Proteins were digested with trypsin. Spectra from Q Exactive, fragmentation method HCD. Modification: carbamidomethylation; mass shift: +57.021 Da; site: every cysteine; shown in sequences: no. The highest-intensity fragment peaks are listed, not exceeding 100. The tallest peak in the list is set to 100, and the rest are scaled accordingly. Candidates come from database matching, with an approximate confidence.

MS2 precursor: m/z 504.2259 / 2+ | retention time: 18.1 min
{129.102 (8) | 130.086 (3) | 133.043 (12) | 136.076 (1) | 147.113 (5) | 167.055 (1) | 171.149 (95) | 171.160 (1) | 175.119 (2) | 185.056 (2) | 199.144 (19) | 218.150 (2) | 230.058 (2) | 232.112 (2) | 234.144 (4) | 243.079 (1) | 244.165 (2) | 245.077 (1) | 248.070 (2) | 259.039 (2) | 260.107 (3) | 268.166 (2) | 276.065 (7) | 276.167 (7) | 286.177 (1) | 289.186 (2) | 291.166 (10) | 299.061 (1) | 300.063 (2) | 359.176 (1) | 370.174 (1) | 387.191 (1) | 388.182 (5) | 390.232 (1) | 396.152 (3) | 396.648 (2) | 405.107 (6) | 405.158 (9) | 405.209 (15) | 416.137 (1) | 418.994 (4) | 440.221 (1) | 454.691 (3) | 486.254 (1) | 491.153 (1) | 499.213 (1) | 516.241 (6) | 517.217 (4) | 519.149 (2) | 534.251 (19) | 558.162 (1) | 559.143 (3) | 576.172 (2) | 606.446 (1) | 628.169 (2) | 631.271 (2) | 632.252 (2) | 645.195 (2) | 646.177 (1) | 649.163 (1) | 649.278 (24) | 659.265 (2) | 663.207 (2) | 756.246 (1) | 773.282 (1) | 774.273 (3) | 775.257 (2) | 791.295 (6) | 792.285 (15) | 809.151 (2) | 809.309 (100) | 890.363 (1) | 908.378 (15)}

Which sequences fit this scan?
{"VVCDENGSK": "secure, 99%"}

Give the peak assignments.
| m/z | ion |
|---|---|
| 129.102 | y1-H2O |
| 130.086 | y1-NH3 |
| 133.043 | immonium C(cam) |
| 147.113 | y1 |
| 171.149 | a2 |
| 199.144 | b2 |
| 232.112 | internal VC-CO |
| 234.144 | y2 |
| 245.077 | internal DE |
| 248.070 | internal CD-CO |
| 260.107 | internal VC |
| 276.065 | internal CD |
| 291.166 | y3 |
| 359.176 | b3 |
| 388.182 | y4-NH3 |
| 396.152 | y7-H2O(2+) |
| 396.648 | y7-NH3(2+) |
| 405.107 | internal CDE |
| 405.158 | y7(2+) |
| 405.209 | y4 |
| 454.691 | y8(2+) |
| 516.241 | y5-H2O |
| 519.149 | internal CDEN |
| 534.251 | y5 |
| 631.271 | y6-H2O |
| 632.252 | y6-NH3 |
| 649.278 | y6 |
| 791.295 | y7-H2O |
| 792.285 | y7-NH3 |
| 809.309 | y7 |
| 890.363 | y8-H2O |
| 908.378 | y8 |